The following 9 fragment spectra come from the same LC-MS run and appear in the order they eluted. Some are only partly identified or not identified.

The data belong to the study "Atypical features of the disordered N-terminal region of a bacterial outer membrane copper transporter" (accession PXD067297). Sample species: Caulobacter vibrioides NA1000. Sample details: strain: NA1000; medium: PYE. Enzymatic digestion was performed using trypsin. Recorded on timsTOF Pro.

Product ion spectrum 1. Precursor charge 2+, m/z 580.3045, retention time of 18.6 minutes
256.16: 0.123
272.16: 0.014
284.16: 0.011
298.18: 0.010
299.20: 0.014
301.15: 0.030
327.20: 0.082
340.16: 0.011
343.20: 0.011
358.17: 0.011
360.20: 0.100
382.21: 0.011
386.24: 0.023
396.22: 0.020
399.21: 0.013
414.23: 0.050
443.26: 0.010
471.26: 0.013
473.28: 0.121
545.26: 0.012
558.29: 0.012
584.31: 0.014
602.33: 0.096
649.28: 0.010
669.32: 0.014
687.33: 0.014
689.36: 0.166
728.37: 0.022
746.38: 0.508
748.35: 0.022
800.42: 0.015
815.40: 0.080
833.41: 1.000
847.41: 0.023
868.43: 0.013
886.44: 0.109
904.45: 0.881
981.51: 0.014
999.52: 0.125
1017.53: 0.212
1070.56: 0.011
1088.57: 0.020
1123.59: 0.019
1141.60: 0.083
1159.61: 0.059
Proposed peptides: {"AAIASGSELGQR": 0.99}
Calculated mass: 1158.5993 Da | Precursor mass error: -4.2 ppm | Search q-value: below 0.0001 | Order not fixed by the main ion series: G10-R12
Fragment ions:
y8 833.41
y9 904.45
y7 746.38
y10 1017.53
y6 689.36
y10-H2O 999.52
b3 256.16
y4 473.28
y9-H2O 886.44
y3 360.20
y5 602.33
b4 327.20
y8-H2O 815.40
parent 1159.61
b5 414.23
a5 386.24
y7-H2O 728.37
b5-H2O 396.22
y11 1088.57
b9 800.42
b8-H2O 669.32
b8 687.33
y5-H2O 584.31
b6 471.26
b7 558.29
internal AIAS 343.20
y11-H2O 1070.56
a6 443.26

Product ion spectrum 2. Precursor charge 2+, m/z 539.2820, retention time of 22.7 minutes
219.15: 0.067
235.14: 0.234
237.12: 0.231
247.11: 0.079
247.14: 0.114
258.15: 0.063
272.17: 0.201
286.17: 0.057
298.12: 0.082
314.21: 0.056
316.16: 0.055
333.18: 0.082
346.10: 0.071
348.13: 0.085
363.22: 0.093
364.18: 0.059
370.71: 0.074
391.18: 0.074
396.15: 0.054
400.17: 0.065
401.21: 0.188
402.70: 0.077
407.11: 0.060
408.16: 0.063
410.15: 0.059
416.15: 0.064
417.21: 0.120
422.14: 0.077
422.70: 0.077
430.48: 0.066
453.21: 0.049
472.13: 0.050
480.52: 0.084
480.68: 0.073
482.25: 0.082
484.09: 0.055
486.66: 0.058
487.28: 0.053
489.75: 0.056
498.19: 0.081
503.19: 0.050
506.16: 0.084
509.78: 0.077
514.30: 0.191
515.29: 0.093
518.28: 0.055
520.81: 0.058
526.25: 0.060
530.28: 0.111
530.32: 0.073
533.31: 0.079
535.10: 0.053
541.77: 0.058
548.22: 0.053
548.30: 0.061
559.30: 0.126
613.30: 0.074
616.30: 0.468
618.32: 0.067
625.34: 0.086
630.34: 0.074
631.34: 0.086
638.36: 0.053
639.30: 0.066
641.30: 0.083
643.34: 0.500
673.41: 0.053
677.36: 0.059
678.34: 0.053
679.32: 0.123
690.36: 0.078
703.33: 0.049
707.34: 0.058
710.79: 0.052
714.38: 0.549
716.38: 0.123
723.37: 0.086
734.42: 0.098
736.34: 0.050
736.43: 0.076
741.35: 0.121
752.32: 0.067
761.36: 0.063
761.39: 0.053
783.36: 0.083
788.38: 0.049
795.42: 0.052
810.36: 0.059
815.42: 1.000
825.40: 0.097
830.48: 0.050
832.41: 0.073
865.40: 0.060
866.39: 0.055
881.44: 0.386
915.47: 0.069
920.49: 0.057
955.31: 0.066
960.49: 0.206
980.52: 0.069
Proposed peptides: {"VYTAEIEPR": 0.99}
Calculated mass: 1076.5502 Da | Precursor mass error: -0.7 ppm | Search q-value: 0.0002 | Order not fixed by the main ion series: P8-R9
Fragment ions:
y7 815.42
y6 714.38
y5 643.34
a2 235.14
y8-H2O 960.49
y2 272.17
y4 514.30
y3 401.21
b4-H2O 417.21
parent-H2O 2+ 530.28
y5-H2O 625.34
b3 364.18
b6 677.36
y8 2+ 489.75
b7-H2O 788.38

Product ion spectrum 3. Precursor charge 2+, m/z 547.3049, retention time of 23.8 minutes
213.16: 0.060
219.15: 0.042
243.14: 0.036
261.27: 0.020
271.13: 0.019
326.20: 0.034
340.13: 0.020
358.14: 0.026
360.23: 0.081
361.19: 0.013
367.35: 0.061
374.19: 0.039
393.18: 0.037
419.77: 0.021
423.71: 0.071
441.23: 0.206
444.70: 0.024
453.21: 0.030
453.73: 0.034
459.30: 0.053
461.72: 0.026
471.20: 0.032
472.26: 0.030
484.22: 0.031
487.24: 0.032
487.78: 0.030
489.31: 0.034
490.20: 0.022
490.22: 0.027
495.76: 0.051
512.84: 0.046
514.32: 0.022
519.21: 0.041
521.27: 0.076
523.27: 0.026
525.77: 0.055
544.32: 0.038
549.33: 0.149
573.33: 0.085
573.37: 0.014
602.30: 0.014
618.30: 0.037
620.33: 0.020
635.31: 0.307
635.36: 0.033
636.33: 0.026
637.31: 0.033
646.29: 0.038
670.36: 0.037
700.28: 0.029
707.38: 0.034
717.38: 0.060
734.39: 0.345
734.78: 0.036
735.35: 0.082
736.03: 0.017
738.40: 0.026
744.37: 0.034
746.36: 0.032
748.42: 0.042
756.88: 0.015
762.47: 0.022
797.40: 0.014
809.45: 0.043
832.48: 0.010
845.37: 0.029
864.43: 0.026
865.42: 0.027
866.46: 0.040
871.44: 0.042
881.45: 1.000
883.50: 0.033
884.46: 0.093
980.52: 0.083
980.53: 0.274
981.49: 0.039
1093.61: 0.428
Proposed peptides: {"IVFVNKMDK": 0.99}
Calculated mass: 1092.6002 Da | Precursor mass error: -4.5 ppm | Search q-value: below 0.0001 | Order not fixed by the main ion series: D8-K9
Fragment ions:
y7 881.45
parent 1093.61
y6 734.39
y5 635.31
y7 2+ 441.23
b5 573.33
y8 980.52
b3 360.23
y4 521.27
b2 213.16
b4 459.30
internal NKM 374.19
y3 393.18
y5-NH3 618.30
internal NK 243.14
y7-NH3 864.43
internal FVN 361.19
b7 832.48

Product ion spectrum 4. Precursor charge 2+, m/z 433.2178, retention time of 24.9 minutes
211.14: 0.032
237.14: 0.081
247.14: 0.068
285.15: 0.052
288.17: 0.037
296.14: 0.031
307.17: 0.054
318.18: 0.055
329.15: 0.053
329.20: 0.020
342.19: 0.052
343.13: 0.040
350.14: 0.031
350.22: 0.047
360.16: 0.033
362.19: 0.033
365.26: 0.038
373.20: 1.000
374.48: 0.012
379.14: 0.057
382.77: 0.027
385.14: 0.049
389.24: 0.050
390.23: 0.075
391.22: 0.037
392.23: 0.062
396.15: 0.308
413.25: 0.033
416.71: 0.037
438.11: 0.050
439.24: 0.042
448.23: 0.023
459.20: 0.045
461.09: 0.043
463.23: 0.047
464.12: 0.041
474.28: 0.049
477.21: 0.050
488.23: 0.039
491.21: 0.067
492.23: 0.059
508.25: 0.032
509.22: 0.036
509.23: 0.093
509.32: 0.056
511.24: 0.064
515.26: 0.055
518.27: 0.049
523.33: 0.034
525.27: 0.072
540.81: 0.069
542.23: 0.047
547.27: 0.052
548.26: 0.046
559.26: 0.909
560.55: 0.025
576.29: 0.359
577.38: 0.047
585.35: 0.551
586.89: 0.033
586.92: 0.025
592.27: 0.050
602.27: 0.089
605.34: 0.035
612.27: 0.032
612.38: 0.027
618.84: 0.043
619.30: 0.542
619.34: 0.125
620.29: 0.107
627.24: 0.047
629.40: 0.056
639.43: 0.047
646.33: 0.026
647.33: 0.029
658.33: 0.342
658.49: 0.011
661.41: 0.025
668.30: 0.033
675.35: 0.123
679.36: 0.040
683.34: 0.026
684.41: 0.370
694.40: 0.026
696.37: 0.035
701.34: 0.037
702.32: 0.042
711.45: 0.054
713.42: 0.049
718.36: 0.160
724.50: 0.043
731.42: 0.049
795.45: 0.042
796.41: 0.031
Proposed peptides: {"FVAGAGGMR": 0.75, "anything else": 0.25}
Fragment ions:
y7 619.30
y8 718.36
y7-NH3 602.27
b2 247.14
b3 318.18
y6 548.26
y8-NH3 701.34

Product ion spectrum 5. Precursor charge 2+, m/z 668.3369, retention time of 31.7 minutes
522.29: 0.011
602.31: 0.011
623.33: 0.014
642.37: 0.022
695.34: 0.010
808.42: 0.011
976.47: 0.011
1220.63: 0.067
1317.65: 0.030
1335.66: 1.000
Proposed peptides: {"DC[+57.0215]YVRPIAWR": 0.60, "anything else": 0.40}
Fragment ions:
parent 1335.66
y9 1220.63
y5 642.37
y9-NH3 2+ 602.31
y8-NH3 2+ 522.29

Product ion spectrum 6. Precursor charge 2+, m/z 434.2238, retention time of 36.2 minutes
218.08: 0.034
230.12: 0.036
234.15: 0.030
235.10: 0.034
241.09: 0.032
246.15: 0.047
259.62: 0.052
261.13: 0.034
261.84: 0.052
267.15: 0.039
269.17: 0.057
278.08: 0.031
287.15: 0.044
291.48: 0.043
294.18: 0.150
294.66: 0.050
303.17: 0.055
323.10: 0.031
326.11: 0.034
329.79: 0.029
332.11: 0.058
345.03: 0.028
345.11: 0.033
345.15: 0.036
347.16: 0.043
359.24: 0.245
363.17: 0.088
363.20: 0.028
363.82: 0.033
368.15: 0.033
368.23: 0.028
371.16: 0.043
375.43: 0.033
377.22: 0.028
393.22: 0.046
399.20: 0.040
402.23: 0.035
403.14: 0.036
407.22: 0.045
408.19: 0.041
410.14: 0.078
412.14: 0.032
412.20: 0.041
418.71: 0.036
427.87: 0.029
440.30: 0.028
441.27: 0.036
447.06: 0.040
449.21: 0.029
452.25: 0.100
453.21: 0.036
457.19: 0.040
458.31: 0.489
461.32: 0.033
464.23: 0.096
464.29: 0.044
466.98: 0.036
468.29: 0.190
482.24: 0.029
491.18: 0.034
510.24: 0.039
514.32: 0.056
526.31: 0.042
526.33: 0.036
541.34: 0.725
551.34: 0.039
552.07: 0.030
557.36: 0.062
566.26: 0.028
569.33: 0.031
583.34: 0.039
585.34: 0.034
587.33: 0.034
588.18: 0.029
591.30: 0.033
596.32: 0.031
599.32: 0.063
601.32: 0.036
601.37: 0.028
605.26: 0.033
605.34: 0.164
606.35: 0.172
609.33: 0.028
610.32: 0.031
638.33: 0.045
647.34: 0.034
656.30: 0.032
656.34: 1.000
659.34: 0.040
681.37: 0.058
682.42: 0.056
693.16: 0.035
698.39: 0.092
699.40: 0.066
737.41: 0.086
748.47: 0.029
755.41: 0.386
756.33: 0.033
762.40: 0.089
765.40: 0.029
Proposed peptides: {"DFM[+15.9949]VLAR": 0.95}
Calculated mass: 866.4320 Da | Precursor mass error: +1.2 ppm | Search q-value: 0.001 | Order not fixed by the main ion series: D1-F2, A6-R7
Fragment ions:
y5-CH4SO 541.34
y4 458.31
y3 359.24
y5 605.34
b3 410.14
y5 2+ 303.17
y5-NH3 2+ 294.66
y2 246.15
y4-NH3 441.27
Another precursor seems to contribute: LVGFGTFK, 2+, precursor 434.75. Ions: y2 294.18, y4 452.25, y5 599.32, y6 656.34, y7 755.41

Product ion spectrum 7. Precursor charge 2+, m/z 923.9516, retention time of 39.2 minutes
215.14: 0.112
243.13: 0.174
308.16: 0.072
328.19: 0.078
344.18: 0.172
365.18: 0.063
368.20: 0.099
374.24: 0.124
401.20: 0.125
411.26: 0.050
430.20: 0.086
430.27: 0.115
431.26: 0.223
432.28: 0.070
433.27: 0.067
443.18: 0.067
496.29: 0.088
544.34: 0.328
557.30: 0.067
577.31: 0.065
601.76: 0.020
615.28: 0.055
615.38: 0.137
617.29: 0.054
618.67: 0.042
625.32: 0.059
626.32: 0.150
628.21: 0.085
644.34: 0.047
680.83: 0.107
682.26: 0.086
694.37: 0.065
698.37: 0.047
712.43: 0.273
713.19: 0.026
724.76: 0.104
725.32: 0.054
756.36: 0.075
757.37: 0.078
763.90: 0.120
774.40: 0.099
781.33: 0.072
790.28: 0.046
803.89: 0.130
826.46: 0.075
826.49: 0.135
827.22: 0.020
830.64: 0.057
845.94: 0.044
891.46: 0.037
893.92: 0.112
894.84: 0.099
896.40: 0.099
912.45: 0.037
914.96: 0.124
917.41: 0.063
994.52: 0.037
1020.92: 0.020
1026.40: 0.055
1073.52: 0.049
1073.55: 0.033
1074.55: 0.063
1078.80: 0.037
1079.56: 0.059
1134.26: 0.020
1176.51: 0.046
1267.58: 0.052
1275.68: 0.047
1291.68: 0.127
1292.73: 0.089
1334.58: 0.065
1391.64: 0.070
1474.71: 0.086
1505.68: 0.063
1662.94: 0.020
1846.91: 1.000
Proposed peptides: {"LETIGEMSC[+57.0215]NPAIGGLGK": 0.99}
Calculated mass: 1845.8965 Da | Precursor mass error: -4.2 ppm | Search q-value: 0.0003 | Order not fixed by the main ion series: L1-E2, I4-M7, S8-C9, G15-K18
Fragment ions:
parent 1846.91
y6 544.34
y8 712.43
y5 431.26
b2 243.13
b3 344.18
y7 615.38
y9 826.49
y4 374.24
parent-H2O 2+ 914.96
a2 215.14
b7-H2O 756.36
b6-H2O 625.32
y11 1073.55

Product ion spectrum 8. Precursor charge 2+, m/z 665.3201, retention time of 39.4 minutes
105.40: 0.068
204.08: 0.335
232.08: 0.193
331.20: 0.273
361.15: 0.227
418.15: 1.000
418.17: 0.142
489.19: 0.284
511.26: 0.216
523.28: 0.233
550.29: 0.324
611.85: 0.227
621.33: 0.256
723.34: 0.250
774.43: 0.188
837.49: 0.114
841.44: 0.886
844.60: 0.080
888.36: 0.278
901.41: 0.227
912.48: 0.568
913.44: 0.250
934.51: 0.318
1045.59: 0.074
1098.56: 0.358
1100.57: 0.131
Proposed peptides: {"C[+57.0215]AWAYYLASPK": 0.90}
Calculated mass: 1328.6223 Da | Precursor mass error: +2.5 ppm | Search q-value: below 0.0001 | Order not fixed by the main ion series: C1-A2, Y5-A8, S9-K11
Fragment ions:
b3 418.15
y7 841.44
y8 912.48
y9 1098.56
a2 204.08
b4 489.19
y3 331.20
b2 232.08

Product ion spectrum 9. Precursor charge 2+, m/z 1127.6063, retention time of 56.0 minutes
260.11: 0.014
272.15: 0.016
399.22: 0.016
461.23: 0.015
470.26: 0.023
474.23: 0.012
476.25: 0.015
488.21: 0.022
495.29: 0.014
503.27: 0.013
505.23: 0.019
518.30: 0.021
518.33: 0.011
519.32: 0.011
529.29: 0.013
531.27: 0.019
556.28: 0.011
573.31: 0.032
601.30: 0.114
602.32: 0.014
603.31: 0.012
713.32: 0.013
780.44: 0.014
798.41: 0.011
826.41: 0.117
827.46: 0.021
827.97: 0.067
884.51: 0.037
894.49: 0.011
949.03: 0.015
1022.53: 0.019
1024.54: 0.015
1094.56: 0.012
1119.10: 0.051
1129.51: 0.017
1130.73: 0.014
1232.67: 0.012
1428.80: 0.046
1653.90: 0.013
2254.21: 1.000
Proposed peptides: {"AMGVELPQPVAPVANYVPFVR": 0.90}
Calculated mass: 2253.1980 Da | Precursor mass error: +0.0 ppm | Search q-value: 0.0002 | Order not fixed by the main ion series: A1-G3, V4-E5, P7-Q8, P9-V10, A11-A14, Y16-V17, P18-R21
Fragment ions:
parent 2254.21
b8 826.41
b6 601.30
parent-NH3 2+ 1119.10
y13 1428.80
b5 488.21
y4 518.30
y15 2+ 827.46
b10 1022.53
internal GVEL 399.22
y6 780.44
b3 260.11
y15 1653.90
internal NYVP 474.23
y11 1232.67
a8 798.41
y7 894.49